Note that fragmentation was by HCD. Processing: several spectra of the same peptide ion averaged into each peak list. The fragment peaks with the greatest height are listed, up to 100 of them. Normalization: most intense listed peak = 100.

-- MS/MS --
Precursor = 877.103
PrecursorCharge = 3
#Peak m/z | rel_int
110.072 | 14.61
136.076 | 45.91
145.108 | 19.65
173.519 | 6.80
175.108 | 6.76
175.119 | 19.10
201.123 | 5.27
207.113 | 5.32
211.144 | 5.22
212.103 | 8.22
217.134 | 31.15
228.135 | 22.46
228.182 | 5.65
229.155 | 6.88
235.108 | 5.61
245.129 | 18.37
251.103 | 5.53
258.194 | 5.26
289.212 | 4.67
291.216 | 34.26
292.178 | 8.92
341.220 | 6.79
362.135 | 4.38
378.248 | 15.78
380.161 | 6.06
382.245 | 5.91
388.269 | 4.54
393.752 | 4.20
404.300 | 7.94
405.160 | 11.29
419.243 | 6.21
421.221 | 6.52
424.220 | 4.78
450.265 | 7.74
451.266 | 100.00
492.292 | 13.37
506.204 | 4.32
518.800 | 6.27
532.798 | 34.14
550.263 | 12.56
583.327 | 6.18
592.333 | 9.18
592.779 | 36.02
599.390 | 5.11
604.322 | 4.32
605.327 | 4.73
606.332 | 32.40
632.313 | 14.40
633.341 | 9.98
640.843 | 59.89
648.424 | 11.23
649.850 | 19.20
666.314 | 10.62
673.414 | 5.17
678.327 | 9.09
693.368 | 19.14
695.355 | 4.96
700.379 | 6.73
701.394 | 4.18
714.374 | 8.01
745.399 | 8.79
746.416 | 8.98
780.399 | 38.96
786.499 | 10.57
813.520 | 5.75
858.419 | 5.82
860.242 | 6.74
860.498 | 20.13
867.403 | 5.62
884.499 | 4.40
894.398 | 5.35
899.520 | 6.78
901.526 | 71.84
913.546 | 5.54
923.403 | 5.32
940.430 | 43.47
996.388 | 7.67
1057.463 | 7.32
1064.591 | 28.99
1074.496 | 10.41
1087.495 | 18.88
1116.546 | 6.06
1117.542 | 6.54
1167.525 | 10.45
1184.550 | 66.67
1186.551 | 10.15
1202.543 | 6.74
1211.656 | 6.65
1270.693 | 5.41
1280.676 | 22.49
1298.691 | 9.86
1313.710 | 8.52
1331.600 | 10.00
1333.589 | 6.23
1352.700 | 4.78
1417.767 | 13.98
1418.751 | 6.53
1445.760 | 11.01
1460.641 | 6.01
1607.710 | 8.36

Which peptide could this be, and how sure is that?
1) [iTRAQ4plex]-RAVTTLDYFSFPFC[Carbamidomethyl]SSNNSK[iTRAQ4plex] (0.99)

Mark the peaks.
136.076 [immonium Y] | 145.108 [cleaved tag] | 201.123 [int. VT] | 207.113 [int. FS-CO] | 217.134 [int. FP-CO] | 235.108 [int. FS] | 245.129 [int. FP] | 291.216 [y1] | 378.248 [y2] | 393.752 [b6^2] | 405.160 [int. PFC[Carbamidomethyl]] | 451.266 [b7^2] | 492.292 [y3] | 532.798 [b8^2] | 592.779 [y9^2] | 606.332 [y4] | 640.843 [b10-H2O^2] | 649.850 [b10^2] | 666.314 [y10^2] | 673.414 [b5] | 693.368 [y5] | 714.374 [b11-H2O^2] | 780.399 [y6] | 786.499 [b6] | 884.499 [b7-NH3] | 901.526 [b7] | 923.403 [y7-NH3] | 940.430 [y7] | 1064.591 [b8] | 1087.495 [y8] | 1167.525 [y9-NH3] | 1184.550 [y9] | 1211.656 [b9] | 1270.693 [a10] | 1280.676 [b10-H2O] | 1298.691 [b10] | 1417.767 [a11] | 1418.751 [a11 M+1] | 1445.760 [b11]